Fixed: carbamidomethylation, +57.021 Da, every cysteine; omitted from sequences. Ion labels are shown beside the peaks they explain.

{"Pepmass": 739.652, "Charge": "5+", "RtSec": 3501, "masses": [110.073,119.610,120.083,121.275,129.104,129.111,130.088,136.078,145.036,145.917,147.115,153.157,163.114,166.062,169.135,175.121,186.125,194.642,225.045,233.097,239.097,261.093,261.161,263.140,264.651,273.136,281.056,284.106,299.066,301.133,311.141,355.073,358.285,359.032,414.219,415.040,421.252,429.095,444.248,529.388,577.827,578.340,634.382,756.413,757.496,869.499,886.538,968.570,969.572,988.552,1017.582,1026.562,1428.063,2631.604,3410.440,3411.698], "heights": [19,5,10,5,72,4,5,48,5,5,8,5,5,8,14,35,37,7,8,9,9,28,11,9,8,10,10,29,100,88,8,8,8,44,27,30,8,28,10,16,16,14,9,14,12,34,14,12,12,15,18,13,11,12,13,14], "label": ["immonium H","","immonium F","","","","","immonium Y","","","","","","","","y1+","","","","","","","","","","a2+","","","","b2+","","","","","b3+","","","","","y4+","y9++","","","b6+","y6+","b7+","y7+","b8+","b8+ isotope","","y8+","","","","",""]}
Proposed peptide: YHLKDVIVGKIYFLLVRIKIKHMEIDIIKR 90%
PTMs: none | Molecular formula: C176H293N45O39S | Monoisotopic mass: 3693.2048 Da | Cleavages seen: 11 of 29 | Organism: Homo sapiens | Neutral mass: 3693.224 Da | Order not shown by the fragments: Y1-H2, K4-V6, G9-K21, I25-D26, I27-K29

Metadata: Taxonomy: Homo sapiens. Digestion of the proteins employed trypsin. The data were collected using HCD fragmentation.